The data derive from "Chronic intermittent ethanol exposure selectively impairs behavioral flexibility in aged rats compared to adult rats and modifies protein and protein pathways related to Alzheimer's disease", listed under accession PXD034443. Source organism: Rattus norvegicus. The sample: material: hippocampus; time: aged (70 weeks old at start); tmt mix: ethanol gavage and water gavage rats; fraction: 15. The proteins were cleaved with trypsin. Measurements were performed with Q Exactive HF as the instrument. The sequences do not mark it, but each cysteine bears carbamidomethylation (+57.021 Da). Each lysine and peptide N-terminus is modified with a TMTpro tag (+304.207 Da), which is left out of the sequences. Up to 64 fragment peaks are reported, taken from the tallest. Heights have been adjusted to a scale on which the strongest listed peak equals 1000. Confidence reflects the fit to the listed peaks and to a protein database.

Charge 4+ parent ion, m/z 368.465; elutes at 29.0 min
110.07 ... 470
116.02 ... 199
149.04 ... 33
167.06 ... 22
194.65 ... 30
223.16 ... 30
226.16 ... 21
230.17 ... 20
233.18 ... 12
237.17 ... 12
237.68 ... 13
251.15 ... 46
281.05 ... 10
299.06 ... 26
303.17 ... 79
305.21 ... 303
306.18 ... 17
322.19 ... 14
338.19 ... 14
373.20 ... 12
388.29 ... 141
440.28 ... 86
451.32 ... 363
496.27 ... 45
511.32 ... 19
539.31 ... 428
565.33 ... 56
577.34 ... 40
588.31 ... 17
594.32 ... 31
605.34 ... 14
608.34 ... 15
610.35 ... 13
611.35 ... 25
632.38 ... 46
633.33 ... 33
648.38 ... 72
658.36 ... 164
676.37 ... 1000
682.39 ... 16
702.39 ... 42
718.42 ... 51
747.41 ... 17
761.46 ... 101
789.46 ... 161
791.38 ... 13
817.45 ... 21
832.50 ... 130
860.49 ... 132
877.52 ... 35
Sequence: AYHLACK
Conf.: 98%
Mods: only the fixed ones | Formula: C54[13C]14H109N13[15N]4O16S | Calculated monoisotopic mass: 1469.8310 Da | Bond coverage: 5 of 6 | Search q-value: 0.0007 | From protein: Protein kinase C and casein kinase substrate in neurons protein 1 (Pacsin1, Q9Z0W5) | Protein positions: 156-162 | Protein's organism: Rattus norvegicus | Precursor neutral mass: 1469.831 Da
Fragment matches:
- 110.07: immonium H
- 223.16: int HL-CO
- 226.16: y1²⁺
- 251.15: int HL
- 305.21: tag ion
- 306.18: y2²⁺
- 322.19: int HLA
- 451.32: y1
- 511.32: a2
- 539.31: b2
- 594.32: y2-NH3
- 611.35: y2
- 648.38: a3
- 658.36: b3-H2O
- 676.37: b3
- 682.39: y3
- 761.46: a4
- 789.46: b4
- 832.50: a5
- 860.49: b5